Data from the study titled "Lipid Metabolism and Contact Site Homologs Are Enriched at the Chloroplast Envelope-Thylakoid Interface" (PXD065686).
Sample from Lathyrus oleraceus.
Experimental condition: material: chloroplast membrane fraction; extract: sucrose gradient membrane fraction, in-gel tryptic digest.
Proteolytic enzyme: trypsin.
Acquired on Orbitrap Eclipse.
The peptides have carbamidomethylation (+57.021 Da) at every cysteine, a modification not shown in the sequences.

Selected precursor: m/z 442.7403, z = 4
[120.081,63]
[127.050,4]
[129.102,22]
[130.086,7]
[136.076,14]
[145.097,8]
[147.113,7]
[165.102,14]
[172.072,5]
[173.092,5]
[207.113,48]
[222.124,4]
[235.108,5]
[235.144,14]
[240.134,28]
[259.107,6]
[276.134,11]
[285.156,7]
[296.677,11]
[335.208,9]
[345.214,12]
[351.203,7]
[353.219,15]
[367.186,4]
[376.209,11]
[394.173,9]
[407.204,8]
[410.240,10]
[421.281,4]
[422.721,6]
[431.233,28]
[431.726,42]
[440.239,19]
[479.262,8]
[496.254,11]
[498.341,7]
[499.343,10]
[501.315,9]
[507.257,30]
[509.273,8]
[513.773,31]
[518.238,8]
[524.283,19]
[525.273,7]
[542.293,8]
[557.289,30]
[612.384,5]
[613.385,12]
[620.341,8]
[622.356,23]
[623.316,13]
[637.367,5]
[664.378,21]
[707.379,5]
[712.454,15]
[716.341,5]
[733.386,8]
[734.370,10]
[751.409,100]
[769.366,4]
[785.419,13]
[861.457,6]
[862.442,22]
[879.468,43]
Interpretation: EKIGNLSFQSYRPTK
Chance of being right: 0.99
Mods: none
Theoretical neutral mass: 1766.9315 Da
Mass error: +0.3 ppm
Explained intensity: 68%
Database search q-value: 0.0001
Protein: Cytochrome f (petA, P00155)
Position in protein: 130-144
Organism: Pisum sativum
Explained peaks:
* 120.081 = immonium F
* 129.102 = y1-H2O+
* 130.086 = y1-NH3+
* 136.076 = immonium Y
* 147.113 = y1+
* 172.072 = int GN
* 207.113 = int SF-CO
* 235.108 = int SF
* 240.134 = b2-H2O+
* 276.134 = int FQ
* 285.156 = int IGN
* 345.214 = y3+
* 353.219 = b3-H2O+
* 376.209 = y6++
* 407.204 = int SYR
* 410.240 = b4-H2O+
* 431.233 = y7-H2O++
* 431.726 = y7-NH3++
* 440.239 = y7++
* 501.315 = y4+
* 509.273 = b9++
* 513.773 = y8++
* 524.283 = b5-H2O+
* 542.293 = b5+
* 557.289 = y9++
* 637.367 = b6-H2O+
* 664.378 = y5+
* 751.409 = y6+
* 861.457 = y7-H2O+
* 862.442 = y7-NH3+
* 879.468 = y7+